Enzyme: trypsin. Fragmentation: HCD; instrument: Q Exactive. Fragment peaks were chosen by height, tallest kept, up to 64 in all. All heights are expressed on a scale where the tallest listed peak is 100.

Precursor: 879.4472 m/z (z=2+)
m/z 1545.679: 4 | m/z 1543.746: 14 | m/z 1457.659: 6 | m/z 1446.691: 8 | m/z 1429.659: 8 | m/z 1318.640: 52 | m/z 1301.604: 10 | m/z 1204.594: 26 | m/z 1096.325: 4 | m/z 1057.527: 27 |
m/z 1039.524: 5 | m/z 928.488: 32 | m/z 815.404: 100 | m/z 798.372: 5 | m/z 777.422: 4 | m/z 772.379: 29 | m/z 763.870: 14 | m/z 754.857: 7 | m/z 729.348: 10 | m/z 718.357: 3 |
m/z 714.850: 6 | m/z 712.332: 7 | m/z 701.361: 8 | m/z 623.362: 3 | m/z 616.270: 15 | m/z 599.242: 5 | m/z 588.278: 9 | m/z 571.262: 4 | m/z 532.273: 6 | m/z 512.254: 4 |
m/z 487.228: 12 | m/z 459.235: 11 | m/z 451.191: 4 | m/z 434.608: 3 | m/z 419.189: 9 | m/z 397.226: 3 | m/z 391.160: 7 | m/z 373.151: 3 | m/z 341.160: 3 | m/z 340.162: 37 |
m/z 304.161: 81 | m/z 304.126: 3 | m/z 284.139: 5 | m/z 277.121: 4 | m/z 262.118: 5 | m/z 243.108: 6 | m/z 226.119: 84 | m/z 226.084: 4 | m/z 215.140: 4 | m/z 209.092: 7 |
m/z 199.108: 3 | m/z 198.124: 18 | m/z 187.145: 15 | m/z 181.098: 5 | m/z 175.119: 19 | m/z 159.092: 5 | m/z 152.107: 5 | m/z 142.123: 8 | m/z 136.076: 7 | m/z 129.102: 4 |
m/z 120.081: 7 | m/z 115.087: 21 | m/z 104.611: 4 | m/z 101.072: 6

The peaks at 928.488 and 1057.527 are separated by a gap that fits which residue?
The residue matching the gap of 129.039 is glutamate (E), residue mass 129.043.

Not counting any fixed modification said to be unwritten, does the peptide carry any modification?
No reportable modification.

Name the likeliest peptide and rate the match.
LTPQNFELPWLDER
Reliability: 0.99

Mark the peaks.
ion	m/z
y6	815.404
int. PQ	226.119
y2	304.161
y10	1318.640
int. PQN	340.162
y7	928.488
y12(2+)	772.379
y8	1057.527
y9	1204.594
y1	175.119
int. PQ-28	198.124
a2	187.145
int. PQNFE	616.270
y12	1543.746
y12-17(2+)	763.870
int. PQNF	487.228
y10-17	1301.604
y3	419.189
b6	701.361
y11	1446.691
int. NFE	391.160
immonium F	120.081
int. QN	243.108
y4	532.273
immonium Q	101.072
y11-18(2+)	714.850
int. TP-18	181.098
y6-17	798.372
int. NF	262.118
int. PW	284.139
immonium W	159.092
y8-18	1039.524
b2	215.140
int. PWLD	512.254
int. NFE-18	373.151
int. TP	199.108
int. LPW	397.226
y5	718.357

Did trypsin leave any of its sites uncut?
No site was missed.

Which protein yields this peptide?
Male-specific lethal 1 homolog (MSL1, Q68DK7), residues 582 to 595.

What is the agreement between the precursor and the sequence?
m/z (calc) = 879.4465; error = +0.8 ppm.